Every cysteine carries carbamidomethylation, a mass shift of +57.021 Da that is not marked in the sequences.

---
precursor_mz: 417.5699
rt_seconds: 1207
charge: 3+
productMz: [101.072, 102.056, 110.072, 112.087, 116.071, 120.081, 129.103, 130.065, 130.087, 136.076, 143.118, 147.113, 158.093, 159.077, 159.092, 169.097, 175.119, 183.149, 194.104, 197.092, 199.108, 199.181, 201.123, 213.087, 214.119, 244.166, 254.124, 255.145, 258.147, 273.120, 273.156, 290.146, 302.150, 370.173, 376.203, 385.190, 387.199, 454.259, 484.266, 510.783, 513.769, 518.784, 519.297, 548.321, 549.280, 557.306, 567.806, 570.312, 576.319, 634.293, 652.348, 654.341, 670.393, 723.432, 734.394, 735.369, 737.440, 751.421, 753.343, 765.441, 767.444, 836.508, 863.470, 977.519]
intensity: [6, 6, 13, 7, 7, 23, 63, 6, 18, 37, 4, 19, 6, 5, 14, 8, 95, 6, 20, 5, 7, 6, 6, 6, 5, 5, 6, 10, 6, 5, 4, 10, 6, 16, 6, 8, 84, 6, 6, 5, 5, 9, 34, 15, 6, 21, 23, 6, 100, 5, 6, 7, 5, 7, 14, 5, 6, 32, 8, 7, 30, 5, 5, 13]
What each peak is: 175.119 is y1 | 290.146 is y2 | 387.199 is y3 | 194.104 is y3++ | 557.306 is y5 | 670.393 is y6 | 767.444 is y7 | 519.297 is y9++ | 576.319 is y10++ | 214.119 is b2 | 484.266 is b4 | 751.421 is b7 | 158.093 is y1-NH3 | 273.120 is y2-NH3 | 370.173 is y3-NH3 | 510.783 is y9-NH3++ | 567.806 is y10-NH3++ | 197.092 is b2-NH3 | 734.394 is b7-NH3 | 723.432 is a7 | 213.087 is int(PD) | 112.087 is imm R-NH3
First choice: VNNRPLGIPDR
Assignment confidence: leaning
Neutral mass: 1249.688 Da

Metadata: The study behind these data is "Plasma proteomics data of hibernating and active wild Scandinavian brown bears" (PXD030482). Biological source: Ursus arctos arctos. Recorded for this sample: material: blood plasma (EDTA); extract: 50K MWCO filter permeate. Digestion: trypsin. Instrument: Q Exactive HF, HCD.